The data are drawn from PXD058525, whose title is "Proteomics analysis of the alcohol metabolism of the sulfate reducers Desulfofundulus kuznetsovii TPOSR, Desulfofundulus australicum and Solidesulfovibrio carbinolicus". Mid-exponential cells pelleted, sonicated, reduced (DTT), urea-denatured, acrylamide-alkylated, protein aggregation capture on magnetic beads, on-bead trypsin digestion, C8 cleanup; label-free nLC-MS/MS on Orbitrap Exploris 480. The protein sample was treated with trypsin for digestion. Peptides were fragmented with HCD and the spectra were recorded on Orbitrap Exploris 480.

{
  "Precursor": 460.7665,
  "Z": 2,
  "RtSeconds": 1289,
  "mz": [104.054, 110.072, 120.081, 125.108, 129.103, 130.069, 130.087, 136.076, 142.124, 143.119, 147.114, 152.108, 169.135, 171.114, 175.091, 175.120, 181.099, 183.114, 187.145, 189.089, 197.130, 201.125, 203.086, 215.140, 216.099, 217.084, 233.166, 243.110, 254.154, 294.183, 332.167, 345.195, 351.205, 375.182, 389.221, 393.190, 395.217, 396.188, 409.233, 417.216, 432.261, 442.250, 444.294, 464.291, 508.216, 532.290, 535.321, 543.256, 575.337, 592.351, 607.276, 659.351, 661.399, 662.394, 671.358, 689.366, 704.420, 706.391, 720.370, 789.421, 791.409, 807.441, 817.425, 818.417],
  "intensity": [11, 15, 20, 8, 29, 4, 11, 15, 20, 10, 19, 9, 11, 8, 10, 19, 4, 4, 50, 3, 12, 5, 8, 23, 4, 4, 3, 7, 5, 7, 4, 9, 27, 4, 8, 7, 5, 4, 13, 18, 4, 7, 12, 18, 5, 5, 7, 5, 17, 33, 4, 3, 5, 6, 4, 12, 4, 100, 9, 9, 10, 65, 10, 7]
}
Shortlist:
#1 LTNGALGFK	very high
Modifications: none
Molecular formula: C42H69N11O12
Calculated monoisotopic mass: 919.5127 Da
Mass error: +6.2 ppm
Intensity explained: 59%
Protein match: Branched-chain amino acid ABC transporter permease (C3Y92_17490, A0A4P6I4L8)
Observed mass: 919.518 Da
Peak annotations: 706.391 is y(7) | 807.441 is y(8) | 187.145 is a(2) | 592.351 is y(6) | 129.103 is y(1)-H2O | 351.205 is y(3) | 215.140 is b(2) | 120.081 is immonium F | 147.114 is y(1) | 464.291 is y(4) | 197.130 is b(2)-H2O | 689.366 is y(7)-NH3 | 130.087 is y(1)-NH3 | 143.119 is internal-LG-CO | 789.421 is y(8)-H2O | 171.114 is internal-LG | 389.221 is internal-ALGF | 243.110 is internal-NGA | 294.183 is y(2) | 535.321 is y(5) | 395.217 is y(8)-H2O++ | 216.099 is internal-TN